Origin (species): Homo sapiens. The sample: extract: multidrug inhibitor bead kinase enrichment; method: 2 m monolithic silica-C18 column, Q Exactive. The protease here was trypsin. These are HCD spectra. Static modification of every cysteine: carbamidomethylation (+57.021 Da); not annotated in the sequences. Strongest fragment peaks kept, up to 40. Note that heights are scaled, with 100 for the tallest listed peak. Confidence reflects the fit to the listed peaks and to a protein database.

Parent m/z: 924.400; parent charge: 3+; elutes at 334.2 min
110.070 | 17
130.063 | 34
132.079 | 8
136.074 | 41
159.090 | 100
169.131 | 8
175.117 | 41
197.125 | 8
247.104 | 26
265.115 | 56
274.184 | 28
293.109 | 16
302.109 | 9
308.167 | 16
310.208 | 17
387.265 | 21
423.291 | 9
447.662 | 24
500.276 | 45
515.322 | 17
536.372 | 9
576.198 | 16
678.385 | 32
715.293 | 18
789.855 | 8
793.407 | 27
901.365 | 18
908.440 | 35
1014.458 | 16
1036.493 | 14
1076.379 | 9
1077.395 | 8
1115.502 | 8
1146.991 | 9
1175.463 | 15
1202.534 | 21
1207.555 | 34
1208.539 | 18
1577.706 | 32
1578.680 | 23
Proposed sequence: EYWDYEAHVPSWGN(deam)QDDYQLVR
Assignment confidence: 90%
Close rivals: EYWDYEAHVPSWGNQDDYQLVR with an M+1 precursor (5%)
Molecular formula: C126H167N31O41
Explained intensity: 63%
Protein: Casein kinase II subunit alpha' (CSNK2A2, P19784)
Protein positions: 23-44
Observed mass: 2770.178 Da
Residues the ladder does not order: E1-Y2, D4-V9, P10-W12, G13-N14
Annotation, assuming the first: {"175.117": "y(1)", "274.184": "y(2)", "387.265": "y(3)", "515.322": "y(4)", "678.385": "y(5)", "793.407": "y(6)", "908.440": "y(7)", "1036.493": "y(8)", "1208.539": "y(10)", "1578.680": "y(13)", "789.855": "y(13)^2", "1146.991": "y(19)^2", "293.109": "b(2)", "576.198": "b(4)-H2O", "1175.463": "b(9)-H2O", "265.115": "a(2)", "169.131": "VP-CO internal", "197.125": "VP internal", "302.109": "WD internal", "308.167": "AHV internal", "110.070": "H immonium", "136.074": "Y immonium", "159.090": "W immonium"}